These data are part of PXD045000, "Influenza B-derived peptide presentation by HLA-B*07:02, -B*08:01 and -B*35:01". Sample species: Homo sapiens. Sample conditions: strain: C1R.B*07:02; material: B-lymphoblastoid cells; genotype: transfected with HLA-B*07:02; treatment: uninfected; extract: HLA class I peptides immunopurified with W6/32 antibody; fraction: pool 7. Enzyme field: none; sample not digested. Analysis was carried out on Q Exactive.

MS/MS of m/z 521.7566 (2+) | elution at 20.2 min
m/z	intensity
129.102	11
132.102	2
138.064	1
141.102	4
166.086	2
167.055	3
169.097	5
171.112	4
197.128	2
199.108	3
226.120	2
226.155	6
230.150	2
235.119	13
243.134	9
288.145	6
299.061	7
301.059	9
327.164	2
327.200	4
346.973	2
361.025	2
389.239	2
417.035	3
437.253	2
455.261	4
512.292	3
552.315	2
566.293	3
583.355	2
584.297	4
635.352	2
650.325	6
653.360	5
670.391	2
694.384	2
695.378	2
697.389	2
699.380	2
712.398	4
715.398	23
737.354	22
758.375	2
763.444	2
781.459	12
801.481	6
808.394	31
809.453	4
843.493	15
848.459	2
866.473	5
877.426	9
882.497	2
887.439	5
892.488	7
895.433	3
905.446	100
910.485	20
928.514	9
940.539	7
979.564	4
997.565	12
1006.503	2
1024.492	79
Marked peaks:
  166.086 y1 +F
  650.325 y6
  737.354 y7 +S
  808.394 y8 +A
  905.446 y9 +P
  235.119 b2 +HP
  877.426 b9
  887.439 y9-H2O
  288.145 b3-H2O
Best candidate: HPASPRGSSF [very high]
Chemical formula: C45H67N15O14; Theoretical neutral mass: 1041.4992 Da; Intensity explained: 36%; Residues whose order the peaks leave open: P5-S9
Probably co-isolated: TPKPQTKEL (2+), giving y1 132.102, b2 199.108, b3 327.200, y3 389.239, b5 552.315, b6 653.360, y6 715.398, b7 781.459, y7 843.493, y8 940.539